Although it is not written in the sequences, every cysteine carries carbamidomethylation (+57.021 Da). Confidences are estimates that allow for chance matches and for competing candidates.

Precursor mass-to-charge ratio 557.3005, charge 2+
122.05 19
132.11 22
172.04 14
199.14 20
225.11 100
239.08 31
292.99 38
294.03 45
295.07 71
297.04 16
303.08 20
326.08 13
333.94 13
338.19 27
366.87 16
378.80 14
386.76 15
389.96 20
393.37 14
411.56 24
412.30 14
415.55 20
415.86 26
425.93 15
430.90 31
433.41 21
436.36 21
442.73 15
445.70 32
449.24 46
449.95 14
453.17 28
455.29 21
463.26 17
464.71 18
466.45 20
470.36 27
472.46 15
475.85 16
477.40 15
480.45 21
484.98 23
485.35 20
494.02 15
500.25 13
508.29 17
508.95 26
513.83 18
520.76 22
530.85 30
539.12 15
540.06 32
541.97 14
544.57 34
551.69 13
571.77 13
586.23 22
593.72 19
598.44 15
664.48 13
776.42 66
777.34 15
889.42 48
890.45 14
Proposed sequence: SHIITSQEAK [0.80]
Precursor neutral mass: 1112.586 Da
Labelled peaks: {"225.11": "b2+", "776.42": "y7+", "889.42": "y8+", "445.70": "y8++", "338.19": "b3+", "513.83": "y9++", "777.34": "y7+ 13C", "890.45": "y8+ 13C"}

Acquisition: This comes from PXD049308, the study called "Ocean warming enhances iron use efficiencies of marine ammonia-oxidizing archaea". Species: Nitrosopumilus maritimus SCM1. Experimental condition: strain: SCM1; material: whole cells; medium: trace metal clean medium with 1 mM ammonia. Digestion: trypsin. Acquisition was done on Orbitrap Fusion. MS2 resolution: low (0.5 m/z tolerance).